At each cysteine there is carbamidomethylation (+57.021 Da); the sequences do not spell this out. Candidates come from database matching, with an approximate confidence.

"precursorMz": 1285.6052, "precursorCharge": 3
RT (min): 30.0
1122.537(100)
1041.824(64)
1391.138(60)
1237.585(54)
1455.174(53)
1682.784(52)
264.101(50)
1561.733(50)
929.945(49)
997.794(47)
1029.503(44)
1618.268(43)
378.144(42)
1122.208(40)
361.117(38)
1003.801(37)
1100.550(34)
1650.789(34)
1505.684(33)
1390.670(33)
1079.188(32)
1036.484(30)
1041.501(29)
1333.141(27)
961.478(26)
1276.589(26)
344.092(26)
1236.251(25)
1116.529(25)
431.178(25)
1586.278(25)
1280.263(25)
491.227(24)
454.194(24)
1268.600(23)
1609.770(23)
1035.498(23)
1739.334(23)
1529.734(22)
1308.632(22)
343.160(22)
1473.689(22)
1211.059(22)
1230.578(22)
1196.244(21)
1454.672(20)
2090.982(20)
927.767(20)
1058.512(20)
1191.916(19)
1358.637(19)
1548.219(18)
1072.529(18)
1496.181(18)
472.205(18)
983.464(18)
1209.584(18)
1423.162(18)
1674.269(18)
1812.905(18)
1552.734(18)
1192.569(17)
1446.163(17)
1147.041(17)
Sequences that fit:
1. SIDDLEEKVAHAKEENLSM(ox)HQMLDQTLLELNNM - 0.85
Elemental formula: C161H264N44O59S3 | Monoisotopic mass: 3853.8172 Da | Precursor mass error: -6.1 ppm | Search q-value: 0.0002 | Measured neutral mass: 3853.794 Da
Peaks accounted for:
1122.537(100) none
1041.824(64) none
1391.138(60) none
1237.585(54) b11
1455.174(53) b25^2 M+1
1682.784(52) b29^2
264.101(50) y2
1561.733(50) b27^2
929.945(49) none
997.794(47) none
1029.503(44) b9
1618.268(43) b28^2
378.144(42) y3
1122.208(40) none
361.117(38) y3-NH3
1003.801(37) none
1100.550(34) b10
1650.789(34) none
1505.684(33) none
1390.670(33) b24^2
1079.188(32) none
1036.484(30) none
1041.501(29) none
1333.141(27) b23^2
961.478(26) b17^2
1276.589(26) b22^2
344.092(26) none
1236.251(25) none
1116.529(25) none
431.178(25) b4
1586.278(25) none
1280.263(25) none
491.227(24) y4
454.194(24) none
1268.600(23) none
1609.770(23) b28-NH3^2
1035.498(23) none
1739.334(23) b30^2
1529.734(22) none
1308.632(22) b12
343.160(22) none
1473.689(22) none
1211.059(22) b21^2
1230.578(22) none
1196.244(21) none
1454.672(20) b25^2
2090.982(20) none
927.767(20) none
1058.512(20) y9-NH3
1191.916(19) none
1358.637(19) none
1548.219(18) none
1072.529(18) none
1496.181(18) b26-H2O^2
472.205(18) none
983.464(18) none
1209.584(18) none
1423.162(18) none
1674.269(18) b29-NH3^2
1812.905(18) none
1552.734(18) b27-H2O^2
1192.569(17) none
1446.163(17) b25-NH3^2
1147.041(17) b20^2

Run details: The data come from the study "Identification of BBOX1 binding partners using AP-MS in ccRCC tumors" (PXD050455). The sample comes from Homo sapiens. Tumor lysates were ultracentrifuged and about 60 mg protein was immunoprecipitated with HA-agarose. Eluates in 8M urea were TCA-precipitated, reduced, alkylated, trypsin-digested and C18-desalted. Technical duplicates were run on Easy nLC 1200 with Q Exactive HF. Sample details: material: cell-derived xenograft tumor; extract: HA-agarose immunoprecipitate, tryptic digest. The proteins had been digested by trypsin. Acquisition details: instrument Q Exactive HF, fragmentation HCD.